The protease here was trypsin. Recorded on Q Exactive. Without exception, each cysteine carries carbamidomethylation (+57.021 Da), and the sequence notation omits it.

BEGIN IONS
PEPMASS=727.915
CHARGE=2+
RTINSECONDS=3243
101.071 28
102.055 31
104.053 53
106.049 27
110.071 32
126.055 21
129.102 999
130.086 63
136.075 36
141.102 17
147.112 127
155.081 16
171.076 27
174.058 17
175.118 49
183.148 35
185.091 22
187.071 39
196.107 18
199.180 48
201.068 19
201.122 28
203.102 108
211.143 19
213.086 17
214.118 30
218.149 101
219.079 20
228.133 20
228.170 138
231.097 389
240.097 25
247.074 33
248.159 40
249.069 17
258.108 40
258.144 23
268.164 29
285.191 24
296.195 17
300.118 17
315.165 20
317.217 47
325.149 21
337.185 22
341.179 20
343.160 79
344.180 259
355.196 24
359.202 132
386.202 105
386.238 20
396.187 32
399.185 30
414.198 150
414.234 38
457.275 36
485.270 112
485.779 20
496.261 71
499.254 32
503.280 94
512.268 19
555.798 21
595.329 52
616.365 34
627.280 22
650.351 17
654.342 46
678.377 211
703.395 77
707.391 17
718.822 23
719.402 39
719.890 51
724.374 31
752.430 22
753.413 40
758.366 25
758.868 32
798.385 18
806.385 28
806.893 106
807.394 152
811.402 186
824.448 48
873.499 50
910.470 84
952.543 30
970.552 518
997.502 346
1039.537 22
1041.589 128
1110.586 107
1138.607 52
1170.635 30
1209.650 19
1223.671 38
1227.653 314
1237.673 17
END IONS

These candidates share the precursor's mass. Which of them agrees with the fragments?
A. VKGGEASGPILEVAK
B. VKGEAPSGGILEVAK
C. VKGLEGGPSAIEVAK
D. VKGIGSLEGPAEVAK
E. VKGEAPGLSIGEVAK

Option: E; peptide: VKGEAPGLSIGEVAK. Number of matched b and y ions: 12 for A, 16 for B, 10 for C, 10 for D and 21 for E.

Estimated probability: 99%
Ion assignments: immonium E 102.055, y1-H2O 129.102, y1-NH3 130.086, y1 147.112, y2-NH3 201.122, b2-NH3 211.143, y2 218.149, b2 228.170, internal GEA-H2O 240.097, internal GEA 258.108, internal GLS 258.144, b3-NH3 268.164, b3 285.191, internal KGE 315.165, y3 317.217, internal PGLS 355.196, internal KGEA 386.202, a4 386.238, b4 414.234, a5 457.275, b5 485.270, y10++ 485.779, y5 503.280, y6 616.365, y14++ 678.377, y7 703.395, p-NH3++ 719.402, b8 752.430, y9 873.499, b10 952.543, y10 970.552, y11 1041.589, b12 1138.607, y12 1170.635, y13-H2O 1209.650, y13 1227.653, b13 1237.673